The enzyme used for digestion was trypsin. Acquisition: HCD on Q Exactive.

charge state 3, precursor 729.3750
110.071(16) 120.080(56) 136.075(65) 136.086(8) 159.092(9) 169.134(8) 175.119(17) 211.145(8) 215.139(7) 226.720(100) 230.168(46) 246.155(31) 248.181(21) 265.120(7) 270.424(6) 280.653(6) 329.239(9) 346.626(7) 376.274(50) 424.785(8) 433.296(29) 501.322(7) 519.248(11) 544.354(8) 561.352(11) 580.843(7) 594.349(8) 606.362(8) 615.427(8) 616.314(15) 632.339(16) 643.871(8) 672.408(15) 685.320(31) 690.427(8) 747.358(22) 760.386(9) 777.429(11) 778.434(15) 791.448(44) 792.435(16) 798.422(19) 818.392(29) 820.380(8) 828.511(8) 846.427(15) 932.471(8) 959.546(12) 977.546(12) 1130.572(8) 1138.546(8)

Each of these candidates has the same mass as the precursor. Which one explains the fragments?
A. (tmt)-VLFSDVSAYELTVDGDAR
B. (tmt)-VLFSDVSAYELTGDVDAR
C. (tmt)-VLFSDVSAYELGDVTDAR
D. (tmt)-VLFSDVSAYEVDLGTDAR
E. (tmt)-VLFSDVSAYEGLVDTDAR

Answer D: (tmt)-VLFSDVSAYEVDLGTDAR. Matched b and y ions: 7 for A, 7 for B, 7 for C, 10 for D and 7 for E.

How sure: almost certain
Matched peaks:
120.080  imm F
136.075  imm Y
175.119  y1
230.168  intact tag
246.155  y2
329.239  b1
519.248  y5
632.339  y6
747.358  y7
791.448  b5
846.427  y8
959.546  b7-H2O
977.546  b7
1138.546  y10